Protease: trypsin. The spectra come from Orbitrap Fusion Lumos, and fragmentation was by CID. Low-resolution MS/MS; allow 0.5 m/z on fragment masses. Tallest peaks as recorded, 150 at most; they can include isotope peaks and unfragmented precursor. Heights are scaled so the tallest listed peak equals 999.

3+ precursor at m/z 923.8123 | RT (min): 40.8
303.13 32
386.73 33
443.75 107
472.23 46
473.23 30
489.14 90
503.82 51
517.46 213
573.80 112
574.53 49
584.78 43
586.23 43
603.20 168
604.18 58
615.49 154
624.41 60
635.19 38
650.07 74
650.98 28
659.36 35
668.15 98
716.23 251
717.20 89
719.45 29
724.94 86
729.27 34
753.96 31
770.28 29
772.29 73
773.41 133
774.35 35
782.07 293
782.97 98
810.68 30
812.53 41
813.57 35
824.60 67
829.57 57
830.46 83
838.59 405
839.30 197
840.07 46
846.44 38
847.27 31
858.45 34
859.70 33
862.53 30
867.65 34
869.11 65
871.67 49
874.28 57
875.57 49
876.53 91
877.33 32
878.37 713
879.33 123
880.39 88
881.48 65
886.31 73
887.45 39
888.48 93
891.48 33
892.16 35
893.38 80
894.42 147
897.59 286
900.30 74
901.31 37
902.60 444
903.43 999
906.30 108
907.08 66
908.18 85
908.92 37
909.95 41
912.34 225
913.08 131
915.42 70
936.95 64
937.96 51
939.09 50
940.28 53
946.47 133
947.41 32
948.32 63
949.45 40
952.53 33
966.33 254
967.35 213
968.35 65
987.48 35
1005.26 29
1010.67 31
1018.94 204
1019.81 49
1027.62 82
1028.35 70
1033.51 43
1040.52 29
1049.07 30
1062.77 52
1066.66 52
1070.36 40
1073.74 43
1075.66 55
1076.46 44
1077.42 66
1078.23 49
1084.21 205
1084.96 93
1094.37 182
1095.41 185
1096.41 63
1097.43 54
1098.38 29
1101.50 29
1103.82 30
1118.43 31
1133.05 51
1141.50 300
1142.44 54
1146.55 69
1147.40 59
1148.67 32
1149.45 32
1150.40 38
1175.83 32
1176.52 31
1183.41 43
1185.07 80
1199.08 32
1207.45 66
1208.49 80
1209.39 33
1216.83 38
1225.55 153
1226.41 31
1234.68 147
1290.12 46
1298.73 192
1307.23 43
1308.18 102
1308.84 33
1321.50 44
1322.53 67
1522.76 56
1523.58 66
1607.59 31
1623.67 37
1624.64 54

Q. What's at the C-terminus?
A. R (arginine).

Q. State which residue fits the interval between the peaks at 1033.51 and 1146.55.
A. The match is leucine or isoleucine (L/I): gap 113.04, residue mass 113.08.

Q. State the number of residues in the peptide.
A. 21 residues in total.

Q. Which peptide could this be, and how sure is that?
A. [TMT6plex]-LEYHNFLTSNNLQSYLNSVQR
How sure: 0.99
Other candidates: none found

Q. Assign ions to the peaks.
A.
303.13: y2+
443.75: b5++
489.14: y4+
517.46: b6++
573.80: b7++
603.20: y5+
635.19: b3+
668.15: b9++
716.23: y6+
717.20: y6+ isotope
724.94: b10++
772.29: b4+
782.07: b11++
838.59: b12++
886.31: b5+
887.45: b5+ isotope
902.60: b13++
946.47: b14++
966.33: y8+
1018.94: b15-NH3++ or b15-H2O++
1027.62: b15++
1033.51: b6+
1084.21: b16++
1094.37: y9+
1141.50: b17++
1146.55: b7+
1147.40: b7+ isotope
1185.07: b18++
1207.45: y10+
1225.55: b19-NH3++ or b19-H2O++
1321.50: y11+
1522.76: y13+
1523.58: y13+ isotope
1623.67: y14+

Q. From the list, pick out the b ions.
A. b3, b4, b5, b6, b7, b9, b10, b11, b12, b13, b14, b15, b16, b17 and b18.

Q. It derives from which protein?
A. Nucleoporin NUP42 (NUP42, O15504), residues 160 to 180.

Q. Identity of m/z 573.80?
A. m/z 573.80 represents b7++, namely the first 7 residues (LEYHNFL), charge 2+.